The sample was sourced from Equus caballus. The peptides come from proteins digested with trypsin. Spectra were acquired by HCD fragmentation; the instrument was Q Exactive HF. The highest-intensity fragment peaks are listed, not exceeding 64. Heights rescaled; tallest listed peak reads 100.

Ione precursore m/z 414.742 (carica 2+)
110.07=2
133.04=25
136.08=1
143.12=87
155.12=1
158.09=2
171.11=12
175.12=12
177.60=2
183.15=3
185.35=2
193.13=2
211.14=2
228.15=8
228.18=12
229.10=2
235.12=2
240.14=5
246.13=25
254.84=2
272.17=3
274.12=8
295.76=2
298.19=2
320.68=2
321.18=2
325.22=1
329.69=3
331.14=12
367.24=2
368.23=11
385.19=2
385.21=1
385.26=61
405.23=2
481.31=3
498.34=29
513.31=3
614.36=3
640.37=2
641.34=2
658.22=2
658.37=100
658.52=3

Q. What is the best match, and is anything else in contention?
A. GIC[Carbamidomethyl]LPIR (prob. 90%)

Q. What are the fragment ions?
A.
- y5, 658.37
- a2, 143.12
- y3, 385.26
- y4, 498.34
- internal IC[Carbamidomethyl]-CO, 246.13
- immonium C(cam), 133.04
- y1, 175.12
- b2, 171.11
- b3, 331.14
- y3-NH3, 368.23
- internal IC[Carbamidomethyl], 274.12
- y5^2+, 329.69
- y4-NH3, 481.31
- internal LP-CO, 183.15
- y3-H2O, 367.24
- y5-NH3^2+, 321.18
- y5-NH3, 641.34
- internal LP, 211.14
- y1-NH3, 158.09

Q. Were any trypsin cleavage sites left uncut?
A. None were missed.

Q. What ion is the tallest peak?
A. The annotation at m/z 658.37 is y5, which stands for the last 5 residues (CLPIR), charge 1+.